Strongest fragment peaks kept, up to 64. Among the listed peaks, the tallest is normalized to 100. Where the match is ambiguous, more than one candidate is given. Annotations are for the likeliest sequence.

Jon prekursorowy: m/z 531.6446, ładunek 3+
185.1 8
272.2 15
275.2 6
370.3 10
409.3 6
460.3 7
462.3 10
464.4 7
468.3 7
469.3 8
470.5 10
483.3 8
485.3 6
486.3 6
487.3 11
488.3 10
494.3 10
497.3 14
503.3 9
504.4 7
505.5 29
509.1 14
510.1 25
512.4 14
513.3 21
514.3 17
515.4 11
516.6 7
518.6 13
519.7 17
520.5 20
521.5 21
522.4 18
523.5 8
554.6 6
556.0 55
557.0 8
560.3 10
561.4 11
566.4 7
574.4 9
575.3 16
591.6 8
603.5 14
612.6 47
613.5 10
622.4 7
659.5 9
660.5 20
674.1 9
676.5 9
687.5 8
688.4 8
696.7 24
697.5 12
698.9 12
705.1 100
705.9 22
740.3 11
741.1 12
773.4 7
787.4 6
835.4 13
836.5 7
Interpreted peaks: {"505.5": "y9²⁺", "556.0": "y10²⁺", "612.6": "y11²⁺", "676.5": "y12²⁺", "705.1": "y13²⁺", "185.1": "b2", "370.3": "b4", "483.3": "b5", "566.4": "b6-H2O"}
Best match: LAGQLTPFVLHVAAR
Reliability: very strong
Mods: none
Elemental formula: C74H121N21O18
Theoretical neutral mass: 1591.9198 Da
Precursor mass error: -4.9 ppm
Bond coverage: 5 of 14

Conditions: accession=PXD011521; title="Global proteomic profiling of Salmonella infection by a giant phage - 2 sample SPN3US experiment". The digest was prepared with trypsin. Instrument: LTQ Orbitrap Velos. Fragments were measured at unit resolution, so match them within 0.5 m/z.